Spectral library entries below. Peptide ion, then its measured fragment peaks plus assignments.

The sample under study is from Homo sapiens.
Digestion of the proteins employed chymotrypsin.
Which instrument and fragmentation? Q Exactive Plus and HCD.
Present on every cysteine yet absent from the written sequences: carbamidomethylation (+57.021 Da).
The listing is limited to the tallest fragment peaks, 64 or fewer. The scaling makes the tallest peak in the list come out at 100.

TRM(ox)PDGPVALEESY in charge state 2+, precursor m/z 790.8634
102.055 24 E immonium
120.081 27
129.102 55
136.075 42 Y immonium
157.133 13 internal AL-CO
165.054 14
166.085 18
182.081 100 y1
185.128 26 internal AL
201.122 14
210.025 25
212.103 71
213.086 12 internal PD
215.139 20 internal LE-CO
217.081 19 internal ES
241.080 14 internal EE-H2O
243.133 43 internal LE
258.155 13 b2
259.091 36 internal EE
260.106 17
269.112 87 y2
309.119 18
310.102 15
327.129 25
328.110 17
365.127 36
372.177 14 internal LEE
380.145 14 y3-H2O
398.203 14
405.190 17 b3
409.171 22
421.708 12
426.197 56
435.710 24 b8 2+
443.216 15 internal ALEE
457.229 12
462.222 19 b9-H2O 2+
471.228 75 b9 2+
491.175 12
513.772 12
527.770 43 b10 2+
553.271 12 b5-CH4SO
581.279 13
586.220 13
592.295 30 b11 2+
617.268 33 b5
674.281 14
676.271 17
747.417 13
806.420 16
842.419 17 a8
848.425 16
870.413 62 b8
877.447 22 b9-CH4SO
941.449 89 b9
990.540 25 b10-CH4SO
991.528 12
1054.533 66 b10
1119.575 32 b11-CH4SO
1161.536 13
1183.573 35 b11
1248.624 17 b12-CH4SO
1249.601 12
1312.631 20
ID confidence: 0.99

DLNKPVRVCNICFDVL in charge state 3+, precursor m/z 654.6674
116.016 4
120.081 52 F immonium
129.102 20
132.102 60 y1
133.043 18 C(cam) immonium
136.076 7
159.091 5
166.086 7
187.107 12 internal DV-CO
201.123 26 a2
210.025 8
215.103 5 internal DV
215.138 4
217.117 14
226.118 17
229.118 17 b2
231.170 16 y2
233.148 4
235.107 6 internal FD-CO
243.146 12 internal NK
263.103 18 internal FD
263.139 5
274.121 4 internal IC
280.111 6 internal CF-CO
308.105 6 internal CF
316.166 4
343.161 10 b3
388.165 4 internal CNI
422.231 4
423.132 29 internal CFD
427.906 5
460.248 6
484.286 6
541.301 4
541.795 4 b9 2+
598.813 31 b10 2+
621.315 4
641.358 26
646.843 5 b11-NH3 2+
663.867 12
672.352 4
678.826 4
689.864 16
695.342 5
721.372 11
726.373 5 internal PVRVCN
726.859 8 b12-NH3 2+
735.370 32 b12 2+
752.360 7
808.901 11 b13 2+
811.460 4
839.455 6
857.907 10 b14-NH3 2+
862.484 4
866.416 100 b14 2+
922.548 4 b8
999.478 5
1031.486 12
1082.589 4
1196.625 5 b10
1261.579 38
1281.703 4 a11
1309.705 9 b11
1389.666 4
ID confidence: 0.99

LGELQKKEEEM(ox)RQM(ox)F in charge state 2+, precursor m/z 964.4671
103.608 6
103.664 6
103.720 3
107.164 4
107.220 6
107.279 3
129.102 4
171.113 3 b2
178.053 2
210.025 4
239.149 3
240.134 4
242.149 4
257.160 3
300.155 14 b3
385.243 3 a4
413.240 6 b4
428.215 3 internal GELQ
430.267 3
541.298 6 b5
662.318 2
669.392 3 b6
680.317 4 y5-CH4SO
694.823 2
744.309 3 y5
749.834 2 y11-NH3 2+
782.890 5 y12-CH4SO 2+
797.486 5 b7
808.402 2 b13 2+
809.362 2 y6-CH4SO
814.891 3 y12 2+
815.405 3
849.925 4
858.930 3
873.351 3 y6
874.387 2
875.443 3
875.922 2
876.430 3
881.922 2 b14 2+
882.422 4 b14 2+ 13C
889.940 3
890.927 2
891.442 5
900.467 29
923.459 6
923.957 12
926.531 3 b8
932.465 100 precursor-CH4SO 2+
938.407 3 y7-CH4SO
947.455 2
955.459 6 precursor-H2O 2+
955.959 10 precursor-NH3 2+
1002.393 3 y7
1003.427 3
1055.574 3 b9
1067.445 6 y8-CH4SO
1131.431 6 y8
1184.613 3 b10
1195.539 9 y9-CH4SO
1259.536 7 y9
1323.642 4 y10-CH4SO
1387.636 4 y10
1397.661 2
ID confidence: 0.99